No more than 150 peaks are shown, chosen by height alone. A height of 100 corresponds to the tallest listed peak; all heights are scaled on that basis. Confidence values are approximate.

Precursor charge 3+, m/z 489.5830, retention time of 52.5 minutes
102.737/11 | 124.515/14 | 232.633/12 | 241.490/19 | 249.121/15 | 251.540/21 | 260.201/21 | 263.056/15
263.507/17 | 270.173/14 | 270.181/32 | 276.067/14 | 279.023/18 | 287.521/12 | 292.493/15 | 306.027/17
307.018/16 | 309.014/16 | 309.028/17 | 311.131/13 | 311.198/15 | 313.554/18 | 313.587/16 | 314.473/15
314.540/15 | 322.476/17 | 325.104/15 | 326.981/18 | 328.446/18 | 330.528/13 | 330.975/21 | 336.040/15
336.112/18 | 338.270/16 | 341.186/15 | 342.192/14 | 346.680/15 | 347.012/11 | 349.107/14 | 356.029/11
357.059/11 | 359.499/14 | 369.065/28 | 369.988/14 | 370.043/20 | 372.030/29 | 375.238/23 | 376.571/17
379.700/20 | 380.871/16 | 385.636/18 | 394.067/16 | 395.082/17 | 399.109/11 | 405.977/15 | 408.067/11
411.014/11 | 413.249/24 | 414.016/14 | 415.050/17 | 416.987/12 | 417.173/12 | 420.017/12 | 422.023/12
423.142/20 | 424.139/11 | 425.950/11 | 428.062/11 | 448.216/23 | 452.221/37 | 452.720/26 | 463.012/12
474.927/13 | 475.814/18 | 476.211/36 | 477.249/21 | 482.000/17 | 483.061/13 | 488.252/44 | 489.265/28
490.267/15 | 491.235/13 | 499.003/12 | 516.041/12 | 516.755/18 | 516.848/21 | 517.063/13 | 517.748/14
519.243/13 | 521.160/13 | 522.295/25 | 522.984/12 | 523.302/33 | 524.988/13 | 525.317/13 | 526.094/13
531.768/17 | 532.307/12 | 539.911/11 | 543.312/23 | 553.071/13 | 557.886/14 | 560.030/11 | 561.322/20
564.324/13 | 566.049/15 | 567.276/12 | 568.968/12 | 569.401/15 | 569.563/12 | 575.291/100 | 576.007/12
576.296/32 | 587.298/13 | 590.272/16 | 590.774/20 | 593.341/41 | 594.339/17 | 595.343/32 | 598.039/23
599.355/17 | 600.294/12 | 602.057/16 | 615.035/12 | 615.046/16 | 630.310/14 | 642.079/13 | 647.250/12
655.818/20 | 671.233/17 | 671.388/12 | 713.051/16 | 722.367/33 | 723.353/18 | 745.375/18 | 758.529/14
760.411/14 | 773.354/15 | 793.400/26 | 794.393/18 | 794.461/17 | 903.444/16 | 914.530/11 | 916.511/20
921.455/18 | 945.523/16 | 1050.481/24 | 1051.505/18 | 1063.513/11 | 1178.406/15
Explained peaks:
341.186 y3
575.291 y5
722.367 y6
793.400 y7
921.455 y8
1050.481 y9
655.818 y11^2
270.181 b2
745.375 b6
903.444 y8-18
452.221 y8-18^2
516.755 y9-18^2
590.272 y10-18^2
590.774 y10-17^2
452.720 y8-18^2+i
576.296 y5+i
Peptide: [Carbamidomethyl]-VLFEQAFSFHGK - fairly confident
Modified residues: carbamidomethylation on the N-terminus; Precursor mass error: -5.6 ppm; Measured neutral mass: 1465.727 Da; Residues whose order the peaks leave open: S8-F9, H10-K12

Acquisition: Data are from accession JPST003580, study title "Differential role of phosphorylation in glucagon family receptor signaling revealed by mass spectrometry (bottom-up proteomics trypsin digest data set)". The specimen is from Homo sapiens. The sample: strain: FreeStyle 293-F; material: cells; treatment: GIP (1-42); dose: 1 µM; time: 10 min. Digestion of the proteins employed trypsin.